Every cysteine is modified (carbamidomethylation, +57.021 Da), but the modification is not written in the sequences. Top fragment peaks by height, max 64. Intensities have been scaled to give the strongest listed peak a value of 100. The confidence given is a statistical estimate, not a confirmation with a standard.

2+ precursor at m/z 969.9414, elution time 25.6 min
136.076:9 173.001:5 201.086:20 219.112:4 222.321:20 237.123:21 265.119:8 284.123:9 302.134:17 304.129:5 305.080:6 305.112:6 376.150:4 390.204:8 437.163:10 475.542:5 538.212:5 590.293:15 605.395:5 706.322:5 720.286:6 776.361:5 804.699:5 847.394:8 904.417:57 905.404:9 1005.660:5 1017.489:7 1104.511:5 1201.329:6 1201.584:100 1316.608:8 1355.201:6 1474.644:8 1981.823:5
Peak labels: 390.20 -> y3, 590.29 -> y5, 776.36 -> y7, 847.39 -> y8, 904.42 -> y9, 1017.49 -> y10, 1104.51 -> y11, 1201.58 -> y12, 1316.61 -> y13, 201.09 -> b2, 302.13 -> b3, 284.12 -> b3-H2O, 720.29 -> b7-H2O, 237.12 -> TY-CO internal, 265.12 -> TY internal, 136.08 -> imm. Y
Top hit: AETYGTDPSIGAADAESQR
Conf.: confident, 99%
PTMs: none
Formula: C79H123N23O34
Precursor error: +4.1 ppm
Bond coverage: 11 of 18
From protein: Chorismate mutase (SMACR_04794, A0A8S9A422)
Protein positions: 214-232
Precursor neutral mass: 1937.868 Da

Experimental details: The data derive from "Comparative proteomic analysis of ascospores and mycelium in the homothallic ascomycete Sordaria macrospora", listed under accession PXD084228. Origin (species): Sordaria macrospora. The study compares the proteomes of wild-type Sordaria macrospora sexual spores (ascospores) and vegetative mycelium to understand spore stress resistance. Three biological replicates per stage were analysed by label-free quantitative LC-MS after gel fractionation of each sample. Experimental condition: genotype: wild type; medium: SWG medium. Proteolysis: trypsin. Fragmentation by HCD; spectra measured on Q Exactive HF.